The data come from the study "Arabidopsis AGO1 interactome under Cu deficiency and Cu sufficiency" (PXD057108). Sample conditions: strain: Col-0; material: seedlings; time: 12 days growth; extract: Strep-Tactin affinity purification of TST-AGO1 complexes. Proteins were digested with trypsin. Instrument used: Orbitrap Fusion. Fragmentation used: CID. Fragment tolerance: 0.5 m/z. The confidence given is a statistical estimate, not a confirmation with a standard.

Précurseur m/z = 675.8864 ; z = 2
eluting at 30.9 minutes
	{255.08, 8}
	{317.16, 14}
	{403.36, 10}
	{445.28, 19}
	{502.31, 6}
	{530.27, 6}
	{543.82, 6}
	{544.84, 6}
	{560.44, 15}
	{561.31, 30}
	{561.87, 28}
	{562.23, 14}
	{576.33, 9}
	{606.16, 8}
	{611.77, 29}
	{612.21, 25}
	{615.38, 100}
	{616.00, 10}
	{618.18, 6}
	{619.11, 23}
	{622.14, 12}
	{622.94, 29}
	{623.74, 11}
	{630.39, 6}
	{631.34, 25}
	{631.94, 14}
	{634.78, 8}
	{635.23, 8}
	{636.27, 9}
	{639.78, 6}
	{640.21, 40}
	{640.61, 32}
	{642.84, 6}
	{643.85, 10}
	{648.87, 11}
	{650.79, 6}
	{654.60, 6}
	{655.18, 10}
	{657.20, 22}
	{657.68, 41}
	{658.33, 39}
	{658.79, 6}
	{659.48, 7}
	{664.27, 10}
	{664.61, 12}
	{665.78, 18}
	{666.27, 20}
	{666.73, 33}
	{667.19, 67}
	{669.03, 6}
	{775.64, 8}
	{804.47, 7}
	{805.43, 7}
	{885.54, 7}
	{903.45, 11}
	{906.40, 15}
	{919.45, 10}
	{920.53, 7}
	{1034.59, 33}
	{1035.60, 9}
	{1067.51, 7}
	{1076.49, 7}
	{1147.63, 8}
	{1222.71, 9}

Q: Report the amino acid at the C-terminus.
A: K = lysine.

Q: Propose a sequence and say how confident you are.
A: KGVYKETIDIGK
Confidence: 99%

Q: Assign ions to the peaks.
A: 317.16 [y3] | 576.33 [b5] | 611.77 [y11++] | 667.19 [prec-H2O++] | 775.64 [y7] | 885.54 [y8-H2O] | 903.45 [y8] | 919.45 [b8] | 920.53 [b8 iso1] | 1034.59 [b9] | 1035.60 [b9 iso1] | 1147.63 [b10] | 1222.71 [y11]

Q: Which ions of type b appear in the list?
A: b5, b8, b9 and b10.

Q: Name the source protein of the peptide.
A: Pectinesterase/pectinesterase inhibitor 18 (PME18, Q1JPL7), residues 281 to 292; it is shared, with other genes numbering 3.

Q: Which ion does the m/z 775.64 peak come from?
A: At m/z 775.64: y7, corresponding to the last 7 residues (ETIDIGK), charge 1+.